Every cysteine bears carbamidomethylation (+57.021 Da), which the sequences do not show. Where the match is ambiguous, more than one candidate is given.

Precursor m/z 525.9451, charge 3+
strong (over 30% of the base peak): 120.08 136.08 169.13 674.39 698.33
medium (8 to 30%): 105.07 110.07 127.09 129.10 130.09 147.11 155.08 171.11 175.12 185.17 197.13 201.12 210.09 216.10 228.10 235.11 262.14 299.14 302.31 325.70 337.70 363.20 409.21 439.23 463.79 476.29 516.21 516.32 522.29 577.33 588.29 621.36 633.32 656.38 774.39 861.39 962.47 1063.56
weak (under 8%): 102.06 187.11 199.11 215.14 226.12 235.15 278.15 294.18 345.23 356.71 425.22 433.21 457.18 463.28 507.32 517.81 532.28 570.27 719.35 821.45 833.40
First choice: GSTAPVGGGAFPTISTR
How sure: 90%
Modifications: none
Elemental formula: C68H110N20O23
Calculated mass: 1574.8053 Da
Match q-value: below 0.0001
Neutral mass: 1574.813 Da
Stretches of unproven order: G1-V6, G7-A10, S15-T16
What each peak is: Imm-F (120.08) | y1 (175.12) | b3-H2O (228.10) | b4-H2O (299.14) | y6++ (337.70) | y3 (363.20) | internal PVGGGA (439.23) | y4 (476.29) | y5 (577.33) | y6-H2O (656.38) | y6 (674.39) | y7 (821.45) | y11 (1063.56)

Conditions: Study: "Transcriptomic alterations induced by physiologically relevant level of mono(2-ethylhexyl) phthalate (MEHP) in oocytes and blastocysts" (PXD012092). Sample: Bos taurus. The sample: material: in vitro matured oocytes (pool of 200). enzyme=trypsin. Source instrument: Q Exactive.